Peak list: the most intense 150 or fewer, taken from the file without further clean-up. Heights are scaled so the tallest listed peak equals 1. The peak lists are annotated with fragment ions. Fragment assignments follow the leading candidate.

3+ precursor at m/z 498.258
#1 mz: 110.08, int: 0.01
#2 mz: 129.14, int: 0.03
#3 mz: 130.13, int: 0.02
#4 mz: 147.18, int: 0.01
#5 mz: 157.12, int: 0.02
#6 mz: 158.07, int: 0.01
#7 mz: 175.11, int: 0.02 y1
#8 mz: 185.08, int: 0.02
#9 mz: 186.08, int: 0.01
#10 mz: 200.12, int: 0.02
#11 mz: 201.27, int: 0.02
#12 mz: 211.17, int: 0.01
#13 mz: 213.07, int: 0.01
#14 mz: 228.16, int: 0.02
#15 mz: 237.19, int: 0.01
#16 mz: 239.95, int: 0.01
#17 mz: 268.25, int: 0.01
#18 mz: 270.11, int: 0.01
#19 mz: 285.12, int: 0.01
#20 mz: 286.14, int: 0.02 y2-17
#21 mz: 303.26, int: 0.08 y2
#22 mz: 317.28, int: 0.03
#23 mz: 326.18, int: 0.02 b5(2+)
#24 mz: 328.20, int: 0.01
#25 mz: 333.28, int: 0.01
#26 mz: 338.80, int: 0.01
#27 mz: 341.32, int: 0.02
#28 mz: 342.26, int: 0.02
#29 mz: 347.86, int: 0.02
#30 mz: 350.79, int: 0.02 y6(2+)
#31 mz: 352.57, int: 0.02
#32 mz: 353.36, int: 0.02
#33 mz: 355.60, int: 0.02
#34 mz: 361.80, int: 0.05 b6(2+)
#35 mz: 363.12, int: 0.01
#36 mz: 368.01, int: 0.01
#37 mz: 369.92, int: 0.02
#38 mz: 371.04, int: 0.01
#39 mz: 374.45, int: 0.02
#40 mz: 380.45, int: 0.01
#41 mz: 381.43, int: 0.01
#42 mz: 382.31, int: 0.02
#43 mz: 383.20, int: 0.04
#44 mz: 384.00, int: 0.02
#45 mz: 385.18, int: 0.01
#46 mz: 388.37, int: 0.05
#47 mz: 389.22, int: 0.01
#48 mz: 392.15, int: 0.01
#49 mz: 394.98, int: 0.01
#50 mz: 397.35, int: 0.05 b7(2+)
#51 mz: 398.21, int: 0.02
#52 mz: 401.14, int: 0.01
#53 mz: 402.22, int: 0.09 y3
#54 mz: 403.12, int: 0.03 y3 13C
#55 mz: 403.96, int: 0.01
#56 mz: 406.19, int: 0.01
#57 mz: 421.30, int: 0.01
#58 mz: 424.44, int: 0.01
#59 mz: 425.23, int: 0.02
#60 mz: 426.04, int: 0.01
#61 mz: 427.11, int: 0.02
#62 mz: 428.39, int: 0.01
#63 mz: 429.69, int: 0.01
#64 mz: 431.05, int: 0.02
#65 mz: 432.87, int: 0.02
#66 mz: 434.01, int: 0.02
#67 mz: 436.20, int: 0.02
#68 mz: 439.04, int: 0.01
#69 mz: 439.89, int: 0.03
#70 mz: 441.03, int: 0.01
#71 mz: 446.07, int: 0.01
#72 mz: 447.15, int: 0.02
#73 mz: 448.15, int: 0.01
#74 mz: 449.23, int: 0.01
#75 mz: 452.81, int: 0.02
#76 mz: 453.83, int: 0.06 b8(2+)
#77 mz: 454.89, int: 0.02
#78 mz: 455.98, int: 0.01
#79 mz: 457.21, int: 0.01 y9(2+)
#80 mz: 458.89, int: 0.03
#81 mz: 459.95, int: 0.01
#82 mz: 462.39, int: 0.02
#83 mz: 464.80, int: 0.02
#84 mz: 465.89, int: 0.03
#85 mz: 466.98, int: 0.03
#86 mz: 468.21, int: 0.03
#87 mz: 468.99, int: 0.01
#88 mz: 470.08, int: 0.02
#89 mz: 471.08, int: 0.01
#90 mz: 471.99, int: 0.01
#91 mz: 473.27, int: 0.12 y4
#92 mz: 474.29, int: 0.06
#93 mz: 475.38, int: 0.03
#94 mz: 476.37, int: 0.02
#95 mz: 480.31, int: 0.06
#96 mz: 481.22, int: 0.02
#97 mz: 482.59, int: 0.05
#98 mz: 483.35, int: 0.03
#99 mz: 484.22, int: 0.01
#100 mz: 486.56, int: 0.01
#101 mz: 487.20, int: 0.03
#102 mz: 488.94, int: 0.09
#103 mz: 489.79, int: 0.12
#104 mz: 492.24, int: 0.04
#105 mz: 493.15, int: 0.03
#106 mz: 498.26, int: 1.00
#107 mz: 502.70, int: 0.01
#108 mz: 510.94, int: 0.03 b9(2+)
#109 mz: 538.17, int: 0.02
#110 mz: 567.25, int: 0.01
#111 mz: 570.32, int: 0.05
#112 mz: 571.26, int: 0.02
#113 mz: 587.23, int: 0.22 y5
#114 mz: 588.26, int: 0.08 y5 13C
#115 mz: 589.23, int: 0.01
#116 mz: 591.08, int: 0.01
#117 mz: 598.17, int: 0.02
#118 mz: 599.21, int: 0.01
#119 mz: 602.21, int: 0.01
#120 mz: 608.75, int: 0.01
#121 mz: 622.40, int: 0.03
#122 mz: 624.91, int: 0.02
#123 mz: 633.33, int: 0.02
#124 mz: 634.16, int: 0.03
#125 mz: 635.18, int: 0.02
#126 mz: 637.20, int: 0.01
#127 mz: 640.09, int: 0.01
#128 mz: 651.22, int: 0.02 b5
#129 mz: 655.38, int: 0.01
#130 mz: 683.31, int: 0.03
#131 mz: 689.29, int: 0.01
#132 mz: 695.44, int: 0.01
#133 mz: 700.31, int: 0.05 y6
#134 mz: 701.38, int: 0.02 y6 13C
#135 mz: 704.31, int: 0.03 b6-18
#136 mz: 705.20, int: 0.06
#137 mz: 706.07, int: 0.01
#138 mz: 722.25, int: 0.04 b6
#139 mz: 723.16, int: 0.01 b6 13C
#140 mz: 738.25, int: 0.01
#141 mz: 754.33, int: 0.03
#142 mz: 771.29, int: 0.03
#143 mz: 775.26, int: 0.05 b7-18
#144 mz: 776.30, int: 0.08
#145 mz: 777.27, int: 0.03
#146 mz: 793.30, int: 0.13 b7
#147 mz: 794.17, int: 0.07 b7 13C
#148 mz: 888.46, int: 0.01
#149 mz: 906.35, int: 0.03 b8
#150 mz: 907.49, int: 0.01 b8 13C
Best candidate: QQH[+57.0215]EAAALNAVQR, likely

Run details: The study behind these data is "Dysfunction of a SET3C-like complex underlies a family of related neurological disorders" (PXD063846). The specimen is from Mus musculus. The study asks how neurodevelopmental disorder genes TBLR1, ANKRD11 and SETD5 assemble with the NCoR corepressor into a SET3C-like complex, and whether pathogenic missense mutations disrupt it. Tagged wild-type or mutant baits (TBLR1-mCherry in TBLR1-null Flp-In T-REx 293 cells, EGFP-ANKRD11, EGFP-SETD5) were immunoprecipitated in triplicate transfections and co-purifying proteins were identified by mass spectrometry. Recorded for this sample: material: cells; treatment: bait: wild-type EGFP-ANKRD11. For digestion, trypsin was used. Fragmentation: HCD. Low-resolution MS/MS; allow 0.5 m/z on fragment masses.